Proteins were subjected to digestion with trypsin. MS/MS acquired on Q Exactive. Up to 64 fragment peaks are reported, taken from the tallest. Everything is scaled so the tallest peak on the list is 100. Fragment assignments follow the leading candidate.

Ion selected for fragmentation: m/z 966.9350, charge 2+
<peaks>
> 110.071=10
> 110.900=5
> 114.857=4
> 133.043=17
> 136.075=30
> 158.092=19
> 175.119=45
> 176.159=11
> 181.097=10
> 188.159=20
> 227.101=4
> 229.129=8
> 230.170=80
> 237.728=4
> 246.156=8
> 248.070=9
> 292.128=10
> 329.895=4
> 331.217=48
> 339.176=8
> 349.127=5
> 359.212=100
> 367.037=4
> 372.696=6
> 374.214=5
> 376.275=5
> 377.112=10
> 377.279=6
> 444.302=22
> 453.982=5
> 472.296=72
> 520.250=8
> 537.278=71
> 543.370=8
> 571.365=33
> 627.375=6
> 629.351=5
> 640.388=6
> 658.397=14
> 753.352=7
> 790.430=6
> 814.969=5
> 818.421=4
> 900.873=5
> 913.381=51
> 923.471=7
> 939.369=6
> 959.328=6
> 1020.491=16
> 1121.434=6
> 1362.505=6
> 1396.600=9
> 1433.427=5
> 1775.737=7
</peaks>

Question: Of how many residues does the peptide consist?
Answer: The peptide has 14 residues.

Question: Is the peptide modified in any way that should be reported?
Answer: Yes, specifically a TMT 6/10/11-plex tag on the N-terminus, carbamidomethylation on C5, deamidation on N7 and carbamidomethylation on C8.

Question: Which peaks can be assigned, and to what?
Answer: 175.119 is y1; 246.156 is y2; 374.214 is y3; 537.278 is y4; 753.352 is y6; 913.381 is y7; 1362.505 is y11; 359.212 is b1; 472.296 is b2; 571.365 is b3; 658.397 is b4; 818.421 is b5; 1020.491 is b7; 1396.600 is b10; 158.092 is y1-17; 229.129 is y2-17; 520.250 is y4-17; 640.388 is b4-18; 331.217 is a1; 444.302 is a2; 543.370 is a3; 790.430 is a5; 248.070 is internal SC(+57.02); 292.128 is internal YQ; 377.112 is internal N(+0.98)C(+57.02)T; 133.043 is C(cam) immonium; 136.075 is Y immonium; 230.170 is intact tag

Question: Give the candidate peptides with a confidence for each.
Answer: (+229.16)-ELVSC(+57.02)SN(+0.98)C(+57.02)TDYQAR
Confidence: secure

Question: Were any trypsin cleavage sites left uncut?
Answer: No missed sites.

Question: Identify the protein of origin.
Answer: Serine--tRNA ligase, cytoplasmic (SARS1, P49591), residues 391 to 404.